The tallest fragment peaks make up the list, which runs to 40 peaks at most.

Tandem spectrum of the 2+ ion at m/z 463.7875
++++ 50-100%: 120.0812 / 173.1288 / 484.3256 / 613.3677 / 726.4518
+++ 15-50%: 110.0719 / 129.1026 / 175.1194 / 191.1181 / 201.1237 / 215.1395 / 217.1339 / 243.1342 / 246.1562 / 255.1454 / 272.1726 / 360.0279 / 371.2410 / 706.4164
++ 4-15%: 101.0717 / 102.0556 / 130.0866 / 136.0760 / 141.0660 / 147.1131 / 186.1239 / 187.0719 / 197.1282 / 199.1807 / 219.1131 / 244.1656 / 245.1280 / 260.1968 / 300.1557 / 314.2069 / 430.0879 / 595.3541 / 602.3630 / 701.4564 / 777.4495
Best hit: SLLEIVPR, almost certain
Modifications: none | Elemental formula: C42H75N11O12 | Theoretical neutral mass: 925.5597 Da | Share of listed intensity explained: 57%
Assigned peaks:
102.0556	imm E
173.1288	a2
175.1194	y1
197.1282	VP internal
201.1237	b2
215.1395	LE-CO internal
243.1342	LE internal
255.1454	y2-NH3
272.1726	y2
314.2069	b3
371.2410	y3
484.3256	y4
595.3541	y5-H2O
613.3677	y5
726.4518	y6

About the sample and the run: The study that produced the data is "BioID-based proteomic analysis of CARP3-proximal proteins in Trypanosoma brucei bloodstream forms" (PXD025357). The sample originates from Trypanosoma brucei. The sample: material: cells; time: bloodstream form. Enzymatic digestion was performed using trypsin. Spectra were acquired on Q Exactive. These are deconvoluted peaks, so an ion of higher charge, the precursor included, can appear at its 1+ m/z.